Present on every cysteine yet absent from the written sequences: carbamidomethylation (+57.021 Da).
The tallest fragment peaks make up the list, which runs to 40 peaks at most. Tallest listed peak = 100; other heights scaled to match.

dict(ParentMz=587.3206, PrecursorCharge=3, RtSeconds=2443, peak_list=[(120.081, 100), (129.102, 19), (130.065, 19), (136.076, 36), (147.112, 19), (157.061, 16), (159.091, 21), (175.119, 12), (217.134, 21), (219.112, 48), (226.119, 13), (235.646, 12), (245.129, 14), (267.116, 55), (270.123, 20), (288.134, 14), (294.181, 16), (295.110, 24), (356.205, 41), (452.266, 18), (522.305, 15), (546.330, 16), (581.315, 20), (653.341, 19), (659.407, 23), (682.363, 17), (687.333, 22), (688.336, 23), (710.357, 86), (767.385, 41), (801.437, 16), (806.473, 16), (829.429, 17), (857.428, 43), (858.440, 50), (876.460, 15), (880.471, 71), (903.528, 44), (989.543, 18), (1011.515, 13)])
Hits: {"RAQPQEFPFLASIQK": 0.99}
Mods: none
Chemical formula: C81H126N22O22
Calculated mass: 1758.9417 Da
Share of listed intensity explained: 49%
Bonds covered: 8 of 14
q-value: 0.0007
Precursor neutral mass: 1758.940 Da
Stretches of unproven order: R1-Q3, P4-Q5, A11-Q14
Marked peaks: F immonium 120.081, y1-18 129.102, y1 147.112, b3 356.205, y8^2 452.266, y5 546.330, b5 581.315, y6 659.407, a6 682.363, b6 710.357, y7 806.473, a7 829.429, b7 857.428, precursor^2 880.471, y8 903.528

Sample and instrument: Proteolytic enzyme: trypsin. Setup: Q Exactive HF, HCD.